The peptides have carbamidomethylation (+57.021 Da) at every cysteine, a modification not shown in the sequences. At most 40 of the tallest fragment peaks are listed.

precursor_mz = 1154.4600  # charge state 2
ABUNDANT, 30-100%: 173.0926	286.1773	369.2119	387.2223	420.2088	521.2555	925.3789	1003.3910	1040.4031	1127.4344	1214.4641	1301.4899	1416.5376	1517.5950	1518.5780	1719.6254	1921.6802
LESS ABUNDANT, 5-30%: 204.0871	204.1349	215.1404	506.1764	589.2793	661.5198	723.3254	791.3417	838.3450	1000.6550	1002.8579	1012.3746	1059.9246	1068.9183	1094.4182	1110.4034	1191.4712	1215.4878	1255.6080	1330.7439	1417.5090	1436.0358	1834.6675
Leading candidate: TALTSDSDTDSSSDSDSDTSEGK
Chance of being right: 99%
Modifications: none
Formula: C86H138N24O50
Intensity explained: 70%
Backbone bonds with an ion: 17 of 22
From protein: Small ribosomal subunit protein mS39 (PTCD3, Q96EY7)
Protein's organism: Homo sapiens
Observed mass: 2306.905 Da
Residues whose order the peaks leave open: T1-A2, S7-D8, S17-D18, S20-E21, G22-K23
Annotation:
* 173.0926 = b2
* 204.1349 = y2
* 215.1404 = internal LT
* 286.1773 = b3
* 369.2119 = b4-18
* 387.2223 = b4
* 420.2088 = y4
* 521.2555 = y5
* 589.2793 = b6
* 723.3254 = y7
* 791.3417 = b8
* 838.3450 = y8
* 925.3789 = y9
* 1002.8579 = y20-18^2
* 1040.4031 = y10
* 1110.4034 = y11-17
* 1127.4344 = y11
* 1214.4641 = y12
* 1301.4899 = y13
* 1416.5376 = y14
* 1517.5950 = y15
* 1719.6254 = y17
* 1834.6675 = y18
* 1921.6802 = y19

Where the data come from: Source species: Homo sapiens. Conditions of this sample: material: glioblastoma cell line cells. Note that fragmentation was by HCD.